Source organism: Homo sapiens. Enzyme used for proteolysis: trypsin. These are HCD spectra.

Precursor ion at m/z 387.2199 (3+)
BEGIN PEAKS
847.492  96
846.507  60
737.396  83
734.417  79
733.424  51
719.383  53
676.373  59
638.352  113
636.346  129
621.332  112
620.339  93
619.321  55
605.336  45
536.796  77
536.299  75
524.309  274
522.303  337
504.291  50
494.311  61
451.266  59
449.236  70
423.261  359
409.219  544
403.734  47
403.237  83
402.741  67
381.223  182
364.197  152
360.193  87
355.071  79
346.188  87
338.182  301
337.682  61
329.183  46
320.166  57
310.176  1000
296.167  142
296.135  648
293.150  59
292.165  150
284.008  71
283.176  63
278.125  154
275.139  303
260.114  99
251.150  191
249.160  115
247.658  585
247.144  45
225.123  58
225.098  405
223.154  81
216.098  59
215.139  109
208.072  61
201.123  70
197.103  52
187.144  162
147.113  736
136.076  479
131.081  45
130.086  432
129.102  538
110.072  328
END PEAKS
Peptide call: ASHLLNTLYK
Confidence: 99%
PTMs: none | Elemental formula: C53H86N14O15 | Error: -1.6 ppm | Matched intensity: 77% | Protein's organism: Homo sapiens | Measured neutral mass: 1158.638 Da
Ion assignments:
  310.176 y2
  147.113 y1
  296.135 b3
  409.219 b4
  129.102 y1-18
  136.076 Y immonium
  130.086 y1-17
  225.098 int SH
  423.261 y3
  522.303 b5
  110.072 H immonium
  338.182 int SHL
  524.309 y4
  251.150 int HL
  381.223 a4
  187.144 int TL-28
  278.125 b3-18
  292.165 y2-18
  636.346 b6
  638.352 y5
  215.139 int TL
  847.492 y7-17
  620.339 y5-18
  360.193 b7-18^2
  737.396 b7
  223.154 int HL-28
  536.796 y9-17^2 M+1
  536.299 y9-17^2
  494.311 a5
  846.507 y7-18
  451.266 int SHLL
  293.150 y2-17
  216.098 int NT
  619.321 b6-17
  719.383 b7-18
  197.103 int SH-28
  733.424 y6-18
  504.291 b5-18
  329.183 int LNT
  131.081 a2